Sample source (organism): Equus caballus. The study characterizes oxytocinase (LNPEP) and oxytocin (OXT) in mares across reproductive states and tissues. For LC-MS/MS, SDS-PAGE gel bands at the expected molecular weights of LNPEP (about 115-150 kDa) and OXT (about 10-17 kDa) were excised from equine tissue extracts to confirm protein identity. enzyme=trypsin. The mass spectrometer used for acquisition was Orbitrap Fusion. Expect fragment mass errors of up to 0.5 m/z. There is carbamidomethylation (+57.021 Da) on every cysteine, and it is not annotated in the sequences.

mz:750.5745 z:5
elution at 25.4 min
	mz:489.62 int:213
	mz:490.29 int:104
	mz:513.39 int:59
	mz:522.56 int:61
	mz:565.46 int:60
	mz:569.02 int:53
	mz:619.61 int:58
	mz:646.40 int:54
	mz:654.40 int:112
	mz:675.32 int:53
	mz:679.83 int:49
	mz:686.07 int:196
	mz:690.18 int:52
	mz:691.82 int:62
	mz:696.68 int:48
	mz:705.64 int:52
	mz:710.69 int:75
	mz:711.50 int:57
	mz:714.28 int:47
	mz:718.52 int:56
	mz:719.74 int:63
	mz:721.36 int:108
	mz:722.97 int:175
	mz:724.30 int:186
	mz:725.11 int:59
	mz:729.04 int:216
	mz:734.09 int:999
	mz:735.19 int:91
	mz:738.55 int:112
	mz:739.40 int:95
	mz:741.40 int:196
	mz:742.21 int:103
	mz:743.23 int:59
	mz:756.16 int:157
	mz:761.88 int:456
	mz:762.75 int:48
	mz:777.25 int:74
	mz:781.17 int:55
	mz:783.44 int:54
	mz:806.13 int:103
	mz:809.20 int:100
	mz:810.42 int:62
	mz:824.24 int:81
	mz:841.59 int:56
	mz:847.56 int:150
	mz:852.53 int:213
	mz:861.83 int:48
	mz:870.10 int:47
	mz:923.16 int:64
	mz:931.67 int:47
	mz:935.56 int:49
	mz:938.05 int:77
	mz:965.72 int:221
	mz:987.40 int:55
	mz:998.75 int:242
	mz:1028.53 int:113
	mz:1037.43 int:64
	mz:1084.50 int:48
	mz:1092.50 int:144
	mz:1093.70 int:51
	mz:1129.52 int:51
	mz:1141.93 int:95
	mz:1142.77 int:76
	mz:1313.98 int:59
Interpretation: LGHGLLSGEYSKPAAESGDGEQVPEQKEVQDGIAPR, 0.90
Modifications: none; Elemental formula: C160H254N46O58; Monoisotopic mass: 3747.8340 Da; Precursor mass error: +0.6 ppm; Intensity explained: 39%; Cleavages seen: 8 of 35; Protein: Ubiquitin carboxyl-terminal hydrolase (USP5, A0A9L0TL35); Location: 413-448; Residues whose order the peaks leave open: L1-A15, S17-D19, G20-E21, P24-E28, V29-D31, G32-R36
Interpreted peaks:
  513.39 y5
  729.04 b22 3+
  734.09 y13 2+
  741.40 b15 2+
  761.88 b23 3+
  806.13 b16 2+
  847.56 y15 2+
  935.56 b19 2+
  965.72 b28 3+
  1028.53 b21 2+
  1092.50 b22 2+
  1141.93 b23 2+ or y33-H2O 3+